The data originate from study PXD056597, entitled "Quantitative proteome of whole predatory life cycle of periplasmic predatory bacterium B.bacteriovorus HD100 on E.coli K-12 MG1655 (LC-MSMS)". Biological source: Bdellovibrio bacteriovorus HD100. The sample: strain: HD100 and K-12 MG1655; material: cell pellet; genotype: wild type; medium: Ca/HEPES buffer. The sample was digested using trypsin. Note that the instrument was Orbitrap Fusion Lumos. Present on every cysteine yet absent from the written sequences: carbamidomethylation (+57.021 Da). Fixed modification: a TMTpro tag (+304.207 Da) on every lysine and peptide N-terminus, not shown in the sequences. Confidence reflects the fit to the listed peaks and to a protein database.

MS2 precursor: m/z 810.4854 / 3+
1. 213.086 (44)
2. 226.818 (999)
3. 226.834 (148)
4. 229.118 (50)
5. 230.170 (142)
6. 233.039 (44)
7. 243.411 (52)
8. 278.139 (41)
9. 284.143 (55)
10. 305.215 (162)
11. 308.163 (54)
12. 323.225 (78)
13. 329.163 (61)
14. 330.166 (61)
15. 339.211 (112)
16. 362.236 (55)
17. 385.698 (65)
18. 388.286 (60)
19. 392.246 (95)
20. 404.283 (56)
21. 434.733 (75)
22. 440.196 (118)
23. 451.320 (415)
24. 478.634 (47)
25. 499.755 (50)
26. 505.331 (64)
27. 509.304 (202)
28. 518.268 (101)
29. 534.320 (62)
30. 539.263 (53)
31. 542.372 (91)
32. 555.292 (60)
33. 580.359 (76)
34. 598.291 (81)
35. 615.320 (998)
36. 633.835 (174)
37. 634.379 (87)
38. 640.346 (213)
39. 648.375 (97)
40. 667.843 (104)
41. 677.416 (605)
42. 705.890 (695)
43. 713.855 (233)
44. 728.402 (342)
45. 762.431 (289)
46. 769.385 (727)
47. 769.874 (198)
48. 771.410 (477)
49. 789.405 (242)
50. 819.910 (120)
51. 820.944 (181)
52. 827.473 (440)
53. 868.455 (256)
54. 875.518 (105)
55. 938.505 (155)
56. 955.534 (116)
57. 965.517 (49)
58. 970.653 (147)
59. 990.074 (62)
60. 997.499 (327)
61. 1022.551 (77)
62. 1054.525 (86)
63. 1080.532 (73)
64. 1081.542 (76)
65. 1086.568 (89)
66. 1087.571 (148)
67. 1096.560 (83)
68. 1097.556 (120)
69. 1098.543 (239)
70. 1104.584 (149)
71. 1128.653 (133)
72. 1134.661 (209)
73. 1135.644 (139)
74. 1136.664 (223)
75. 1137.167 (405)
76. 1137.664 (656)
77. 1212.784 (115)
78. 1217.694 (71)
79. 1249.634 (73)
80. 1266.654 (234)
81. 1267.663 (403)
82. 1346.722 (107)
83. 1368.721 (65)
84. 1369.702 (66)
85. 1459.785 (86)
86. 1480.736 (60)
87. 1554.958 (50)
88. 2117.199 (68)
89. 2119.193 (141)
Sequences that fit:
1) SLEQLNDLEISKK | fairly high
Precursor mass error: -0.6 ppm
Intensity explained: 14%
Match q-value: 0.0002
Observed mass: 2428.434 Da
Order taken from the database: N6-D7, S11-K12
Peak assignments:
mz,ion
451.32,y1
970.65,y3
542.37,y4^2+
1212.78,y5
1554.96,y8
392.25,b1
505.33,b2
634.38,b3
762.43,b4
875.52,b5
1104.58,b7
1346.72,b9
1459.79,b10
990.07,b12^2+
1086.57,b7-18
1087.57,b7-17
305.22,intact tag